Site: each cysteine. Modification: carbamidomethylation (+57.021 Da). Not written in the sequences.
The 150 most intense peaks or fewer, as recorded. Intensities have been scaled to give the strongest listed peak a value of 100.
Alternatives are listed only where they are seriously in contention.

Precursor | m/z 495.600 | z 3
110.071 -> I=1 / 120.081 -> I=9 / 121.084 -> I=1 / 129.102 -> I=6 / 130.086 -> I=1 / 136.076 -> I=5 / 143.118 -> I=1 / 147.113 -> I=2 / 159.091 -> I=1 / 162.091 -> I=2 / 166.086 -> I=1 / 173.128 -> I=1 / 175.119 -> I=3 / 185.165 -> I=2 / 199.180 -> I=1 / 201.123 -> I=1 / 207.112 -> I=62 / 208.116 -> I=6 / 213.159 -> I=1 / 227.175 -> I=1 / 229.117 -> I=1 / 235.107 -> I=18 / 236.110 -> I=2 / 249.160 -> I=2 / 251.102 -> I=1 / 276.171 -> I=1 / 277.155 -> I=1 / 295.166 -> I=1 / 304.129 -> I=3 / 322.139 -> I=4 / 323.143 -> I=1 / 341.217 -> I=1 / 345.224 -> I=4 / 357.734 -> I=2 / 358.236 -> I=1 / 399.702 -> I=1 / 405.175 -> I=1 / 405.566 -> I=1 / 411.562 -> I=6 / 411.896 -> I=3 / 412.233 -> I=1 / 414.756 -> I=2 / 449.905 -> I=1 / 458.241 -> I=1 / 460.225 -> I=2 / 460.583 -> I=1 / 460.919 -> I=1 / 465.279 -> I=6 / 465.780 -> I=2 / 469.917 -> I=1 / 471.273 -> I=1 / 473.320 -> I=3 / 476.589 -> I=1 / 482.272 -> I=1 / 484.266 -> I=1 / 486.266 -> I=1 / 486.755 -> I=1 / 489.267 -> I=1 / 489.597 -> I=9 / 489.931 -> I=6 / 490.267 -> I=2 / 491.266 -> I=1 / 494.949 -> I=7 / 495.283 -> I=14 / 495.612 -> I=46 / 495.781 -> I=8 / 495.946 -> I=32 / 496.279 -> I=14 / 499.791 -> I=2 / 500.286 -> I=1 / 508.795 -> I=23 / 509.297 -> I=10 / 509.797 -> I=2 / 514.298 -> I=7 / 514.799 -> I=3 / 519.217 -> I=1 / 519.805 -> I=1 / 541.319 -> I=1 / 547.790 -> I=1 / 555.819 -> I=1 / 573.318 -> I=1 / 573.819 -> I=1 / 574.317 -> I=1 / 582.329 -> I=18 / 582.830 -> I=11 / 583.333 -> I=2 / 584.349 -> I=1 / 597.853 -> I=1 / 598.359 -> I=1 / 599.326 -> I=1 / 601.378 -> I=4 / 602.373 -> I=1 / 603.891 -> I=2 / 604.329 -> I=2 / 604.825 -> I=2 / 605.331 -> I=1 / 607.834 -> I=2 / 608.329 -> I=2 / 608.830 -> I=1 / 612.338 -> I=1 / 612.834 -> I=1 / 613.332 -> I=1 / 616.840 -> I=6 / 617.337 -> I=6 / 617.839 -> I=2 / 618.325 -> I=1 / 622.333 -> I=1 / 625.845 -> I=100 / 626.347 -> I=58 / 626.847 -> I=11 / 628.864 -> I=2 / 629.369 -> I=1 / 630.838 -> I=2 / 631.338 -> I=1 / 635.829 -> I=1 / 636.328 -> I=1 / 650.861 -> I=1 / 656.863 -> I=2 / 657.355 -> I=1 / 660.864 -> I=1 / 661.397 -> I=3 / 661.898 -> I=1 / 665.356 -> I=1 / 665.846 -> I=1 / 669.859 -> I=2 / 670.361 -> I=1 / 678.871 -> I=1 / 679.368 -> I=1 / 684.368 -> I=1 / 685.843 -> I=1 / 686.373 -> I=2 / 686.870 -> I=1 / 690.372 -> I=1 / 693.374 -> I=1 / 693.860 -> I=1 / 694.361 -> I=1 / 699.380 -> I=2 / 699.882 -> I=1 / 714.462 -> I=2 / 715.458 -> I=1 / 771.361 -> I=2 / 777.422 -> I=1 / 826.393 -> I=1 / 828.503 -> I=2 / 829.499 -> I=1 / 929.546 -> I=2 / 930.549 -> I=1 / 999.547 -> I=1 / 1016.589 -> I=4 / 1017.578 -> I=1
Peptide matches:
- SFSFSTNLQKGLR, firm
Explained intensity: 62% | Bonds covered: 11 of 12
Peak annotations: {"120.081": "immonium F", "121.084": "immonium F iso1", "175.119": "y1", "207.112": "a2", "208.116": "a2 iso1", "235.107": "b2", "236.110": "b2 iso1", "304.129": "b3-H2O", "322.139": "b3", "323.143": "b3 iso1", "345.224": "y3", "357.734": "y6(2+)", "358.236": "y6(2+) iso1", "414.756": "y7(2+)", "465.279": "y8(2+)", "465.780": "y8(2+) iso1", "473.320": "y4", "489.597": "prec-H2O(3+)", "489.931": "prec-H2O(3+) iso1", "490.267": "prec-H2O(3+) iso2", "499.791": "y9-H2O(2+)", "508.795": "y9(2+)", "509.297": "y9(2+) iso1", "509.797": "y9(2+) iso2", "573.819": "y10-NH3(2+)", "574.317": "y10-NH3(2+) iso1", "582.329": "y10(2+)", "582.830": "y10(2+) iso1", "583.333": "y10(2+) iso2", "584.349": "y5-NH3", "601.378": "y5", "616.840": "y11-H2O(2+)", "617.337": "y11-NH3(2+)", "617.839": "y11-NH3(2+) iso1", "625.845": "y11(2+)", "626.347": "y11(2+) iso1", "626.847": "y11(2+) iso2", "690.372": "y12-H2O(2+)", "699.380": "y12(2+)", "699.882": "y12(2+) iso1", "714.462": "y6", "828.503": "y7", "929.546": "y8", "930.549": "y8 iso1", "1016.589": "y9"}

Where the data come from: Ions fragmented via HCD. These are synthetic peptides, not a digest.